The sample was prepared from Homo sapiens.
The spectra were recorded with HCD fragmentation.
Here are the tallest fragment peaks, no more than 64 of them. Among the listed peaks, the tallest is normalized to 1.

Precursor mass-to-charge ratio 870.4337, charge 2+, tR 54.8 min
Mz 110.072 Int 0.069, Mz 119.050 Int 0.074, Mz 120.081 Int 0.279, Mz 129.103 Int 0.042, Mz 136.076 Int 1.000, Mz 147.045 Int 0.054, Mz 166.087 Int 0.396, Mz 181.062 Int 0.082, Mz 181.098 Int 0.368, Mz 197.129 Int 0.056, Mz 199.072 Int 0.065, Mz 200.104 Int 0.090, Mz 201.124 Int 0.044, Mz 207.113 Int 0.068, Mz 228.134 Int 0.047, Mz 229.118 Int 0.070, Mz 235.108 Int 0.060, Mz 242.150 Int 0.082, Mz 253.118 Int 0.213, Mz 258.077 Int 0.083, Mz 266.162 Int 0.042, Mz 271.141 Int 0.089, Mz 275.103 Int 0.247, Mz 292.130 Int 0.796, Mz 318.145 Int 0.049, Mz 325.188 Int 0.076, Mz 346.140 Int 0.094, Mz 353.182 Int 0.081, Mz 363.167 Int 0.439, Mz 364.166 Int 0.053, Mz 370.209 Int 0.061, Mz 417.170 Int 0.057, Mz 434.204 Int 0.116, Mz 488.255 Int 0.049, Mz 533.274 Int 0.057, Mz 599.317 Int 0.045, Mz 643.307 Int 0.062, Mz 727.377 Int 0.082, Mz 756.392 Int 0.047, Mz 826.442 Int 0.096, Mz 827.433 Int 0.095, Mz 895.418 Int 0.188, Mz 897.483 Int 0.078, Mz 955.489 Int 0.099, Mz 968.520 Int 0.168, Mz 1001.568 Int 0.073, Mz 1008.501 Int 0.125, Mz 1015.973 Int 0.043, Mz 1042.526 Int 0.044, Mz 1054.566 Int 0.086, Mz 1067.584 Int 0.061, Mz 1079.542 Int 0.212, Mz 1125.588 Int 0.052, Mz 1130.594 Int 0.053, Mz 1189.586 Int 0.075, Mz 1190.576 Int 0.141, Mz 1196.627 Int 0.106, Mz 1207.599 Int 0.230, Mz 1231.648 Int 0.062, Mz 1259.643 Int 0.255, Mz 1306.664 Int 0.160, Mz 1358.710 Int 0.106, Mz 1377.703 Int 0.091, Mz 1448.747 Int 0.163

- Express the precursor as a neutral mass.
  1738.853 Da, where the mass equals 2 times (m/z − 1.00728).

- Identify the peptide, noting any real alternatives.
  YQAAVQALREEVESF [firm, 99%]

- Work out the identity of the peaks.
  120.081 [immonium F], 136.076 [immonium Y], 166.087 [y1], 200.104 [int QA], 201.124 [int EV-28], 228.134 [int VQ], 229.118 [int EV], 235.108 [y2-18], 242.150 [int AAV], 253.118 [y2], 271.141 [int QAA], 275.103 [b2-17], 292.130 [b2], 346.140 [b3-17], 363.167 [b3], 370.209 [int QAAV], 434.204 [b4], 533.274 [b5], 895.418 [y7], 1008.501 [y8], 1079.542 [y9], 1130.594 [b10], 1189.586 [y10-18], 1190.576 [y10-17], 1207.599 [y10], 1231.648 [a11], 1259.643 [b11], 1306.664 [y11], 1358.710 [b12], 1377.703 [y12], 1448.747 [y13]

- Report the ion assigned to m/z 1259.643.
  Peak m/z 1259.643 -> b11: the first 11 residues (YQAAVQALREE), charge 1+.

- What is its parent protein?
  Serine hydroxymethyltransferase, cytosolic (SHMT1, P34896), residues 457 to 471.